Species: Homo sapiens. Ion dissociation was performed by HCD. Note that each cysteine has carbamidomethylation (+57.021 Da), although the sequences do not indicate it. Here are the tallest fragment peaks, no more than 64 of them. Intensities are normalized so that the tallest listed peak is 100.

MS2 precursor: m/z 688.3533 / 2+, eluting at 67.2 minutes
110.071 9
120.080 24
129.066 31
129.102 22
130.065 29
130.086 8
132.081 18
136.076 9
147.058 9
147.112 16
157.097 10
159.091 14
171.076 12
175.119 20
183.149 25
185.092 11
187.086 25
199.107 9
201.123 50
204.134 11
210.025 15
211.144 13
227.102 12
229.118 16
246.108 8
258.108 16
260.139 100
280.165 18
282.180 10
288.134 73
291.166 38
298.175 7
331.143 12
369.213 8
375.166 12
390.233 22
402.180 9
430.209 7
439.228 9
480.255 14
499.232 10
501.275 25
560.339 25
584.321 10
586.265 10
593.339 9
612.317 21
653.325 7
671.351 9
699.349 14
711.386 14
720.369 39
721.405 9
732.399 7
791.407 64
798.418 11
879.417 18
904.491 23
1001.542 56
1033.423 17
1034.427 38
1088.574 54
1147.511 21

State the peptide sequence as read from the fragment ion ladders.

The precursor at m/z 688.3533 with charge 2+ has a neutral mass of 1374.692 Da.

Stepping through the y ions from the C-terminus, beginning from water plus a proton (19.018):
y1 147.112: +128.094 = K
y2 204.134: +57.022 = G
y3 291.166: +87.032 = S
y4 390.233: +99.067 = V
y6 560.339: +170.106 = a mass that would fit A + V, or G + L/I
y7 720.369: +160.030 = C(+57.02)
y8 791.407: +71.038 = A
y9 904.491: +113.084 = L/I
y10 1001.542: +97.051 = P
y11 1088.574: +87.032 = S
Last y -> MH+ (whole peptide): 287.13 = a mass that would fit M + R, or T + W

b ladder from the N-terminus, baseline proton = 1.007:
b2 288.134: +287.127 = a mass that would fit M + R, or T + W
b3 375.166: +87.032 = S

From these steps alone: [287.127 Da]SPLAC[170.106 Da]VSGK. Leu and Ile weigh the same, so both are written L.

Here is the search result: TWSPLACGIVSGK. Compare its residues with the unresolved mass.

Gap 287.127 -> TW (287.127)
Gap 170.106 -> GI (170.106)
Calculated mass 1374.697 Da; observed 1374.692 Da.

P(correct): 0.99
What each peak is: y1 147.112, y2 204.134, y3 291.166, y4 390.233, y6 560.339, y7 720.369, y8 791.407, y9 904.491, y10 1001.542, y10++ 501.275, y11 1088.574, b2 288.134, b3 375.166, y1-H2O 129.102, y1-NH3 130.086, a2 260.139, internal SP-CO 157.097, internal PL-CO 183.149, internal SP 185.092, internal PL 211.144, internal SPL-H2O 280.165, internal PLA 282.180, internal SPL 298.175, internal CGI 331.143, internal SPLA 369.213, internal LACG 402.180, internal CGIV 430.209, internal PLACG 499.232, internal PLACGI 612.317, imm(W) 159.091